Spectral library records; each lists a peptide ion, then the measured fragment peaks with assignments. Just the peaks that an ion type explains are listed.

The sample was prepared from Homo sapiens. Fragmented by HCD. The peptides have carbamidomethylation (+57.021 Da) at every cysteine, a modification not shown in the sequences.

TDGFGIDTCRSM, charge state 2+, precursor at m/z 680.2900
120.081 34 immonium F
143.118 7 int GI-CO
171.113 3 int GI
177.102 15 int GF-CO
189.087 17 a2
199.071 3 b2-H2O
205.097 8 int GF
217.082 43 b2
256.093 6 b3-H2O
262.119 10 int GFG
274.103 47 b3
320.126 3 int DGF
376.161 4 y3-NH3
377.149 5 int DGFG
393.179 23 a4
421.171 4 b4
450.199 4 a5
460.185 11 b5-H2O
478.193 7 b5
553.223 13 y4
573.268 6 b6-H2O
654.270 43 y5
671.276 7 p-H2O++
769.299 95 y6
882.382 24 y7
939.404 100 y8
1086.474 12 y9
1143.493 21 y10
Certainty: very strong, 99%

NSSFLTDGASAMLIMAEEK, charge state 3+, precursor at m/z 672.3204
101.072 7 int GA-CO
102.055 15 immonium E
104.053 39 immonium M
120.081 71 immonium F
129.066 7 int GA
129.103 31 y1-H2O
130.086 23 y1-NH3
147.113 43 y1
159.076 7 int AS
174.088 23 a2
185.055 9 b2-NH3
197.128 7 int LT-H2O
199.180 21 int LI-CO
201.086 11 int AE
202.082 39 b2
215.139 12 int LT
217.082 11 int TD
217.137 20 int ML-CO
227.176 11 int LI
233.165 12 int FL-CO
235.108 14 int SF
244.093 10 int DGA
245.131 16 int ML
258.145 24 y2-H2O
261.159 8 int FL
271.104 20 b3-H2O
276.156 25 y2
332.126 9 int MAE
387.188 29 y3-H2O
405.197 15 y3
418.171 13 b4-H2O
476.235 53 y4
549.271 12 b5
607.276 81 y5
720.360 100 y6
833.444 64 y7
962.420 17 b10-H2O
964.484 43 y8
1033.465 10 b11-H2O
1035.521 16 y9
1122.552 14 y10
Certainty: very strong, 99%

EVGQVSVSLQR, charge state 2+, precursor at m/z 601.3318
84.045 14 immonium E-H2O
86.097 20 immonium L/I
101.071 14 immonium Q
102.055 8 a1
175.119 10 y1
186.087 39 int GQ
187.109 3 int VS
200.139 9 int QV-CO
201.123 55 a2
211.107 11 b2-H2O
228.134 7 int QV
229.119 14 b2
268.129 3 b3-H2O
285.156 27 int VGQ
303.177 3 y2
396.186 15 b4-H2O
414.198 4 b4
416.261 4 y3
449.758 4 y8-H2O++
495.257 4 b5-H2O
503.294 28 y4
671.385 3 y6-H2O
689.393 100 y6
788.463 50 y7
916.521 4 y8
956.516 3 y9-NH3
973.543 53 y9
Certainty: very strong, 99%

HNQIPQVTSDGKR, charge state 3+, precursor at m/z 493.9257
110.071 100 immonium H
175.118 32 y1
226.118 61 int PQ
252.108 35 b2
281.653 10 y5++
323.171 9 y6-H2O++
332.173 32 y6++
356.192 8 int NQI
360.235 60 y3
362.153 16 b3-H2O
380.166 56 b3
450.741 10 b8-H2O++
459.740 11 b8++
475.260 11 y4
562.292 52 y5
590.303 11 b5
663.342 99 y6
718.359 54 b6
762.411 51 y7
873.437 28 y8-NH3
890.464 12 y8
Certainty: very strong, 99%